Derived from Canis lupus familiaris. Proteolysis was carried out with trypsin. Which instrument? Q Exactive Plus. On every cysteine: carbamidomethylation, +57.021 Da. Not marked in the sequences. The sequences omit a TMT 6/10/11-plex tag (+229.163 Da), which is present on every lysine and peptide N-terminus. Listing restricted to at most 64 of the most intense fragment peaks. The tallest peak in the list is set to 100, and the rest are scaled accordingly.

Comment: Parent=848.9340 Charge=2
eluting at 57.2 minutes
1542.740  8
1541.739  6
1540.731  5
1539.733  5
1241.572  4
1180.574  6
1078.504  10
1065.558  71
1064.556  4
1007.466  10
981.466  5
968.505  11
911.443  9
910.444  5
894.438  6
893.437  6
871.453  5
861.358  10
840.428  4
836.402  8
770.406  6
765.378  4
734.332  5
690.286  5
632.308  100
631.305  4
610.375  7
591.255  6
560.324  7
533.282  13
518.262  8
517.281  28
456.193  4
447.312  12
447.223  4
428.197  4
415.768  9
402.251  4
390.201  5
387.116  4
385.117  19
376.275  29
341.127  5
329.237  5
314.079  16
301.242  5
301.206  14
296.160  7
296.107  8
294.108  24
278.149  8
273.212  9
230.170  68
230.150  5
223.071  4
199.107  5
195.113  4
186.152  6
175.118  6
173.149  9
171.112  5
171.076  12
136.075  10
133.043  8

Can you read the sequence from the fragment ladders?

The precursor sits at m/z 848.9340 with charge 2+, so the neutral mass is 1695.853 Da.

Beginning at water plus a proton (19.018), read the y ions from the C-terminus:
y1 376.275: +357.257 = K(+229.16)
y2 447.312: +71.037 = A
y3 610.375: +163.063 = Y
y4 770.406: +160.031 = C(+57.02)
y5 871.453: +101.047 = T
y6 968.505: +97.052 = P
y7 1065.558: +97.053 = P
y8 1180.574: +115.016 = D
Remaining mass between the last y ion and MH+: 516.29 = a gap that could be M + R, or T + W, after taking off the terminal +229.16

Reading the b ions from the N-terminus, with a proton (1.007) as the start:
b1 301.206: +300.199 = A with the terminal +229.16
b2 402.251: +101.045 = T
b3 517.281: +115.030 = D
b4 632.308: +115.027 = D

The peptide matched here is ATDDPPTCYAK; its mass is calculated as 1695.854 Da.

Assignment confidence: 99%
Peak annotations:
b4 632.308
y7 1065.558
intact tag 230.170
y1 376.275
b3 517.281
b1 301.206
y7^2 533.282
y2 447.312
y6 968.505
immonium Y 136.075
a1 273.212
immonium C(cam) 133.043
int(PPT-18) 278.149
int(PPT) 296.160
y3 610.375
y4 770.406
y8 1180.574
int(PT-28) 171.112
int(PT) 199.107
int(PPTCYA) 690.286
y5 871.453
b2 402.251
int(PP) 195.113
int(PPTC) 456.193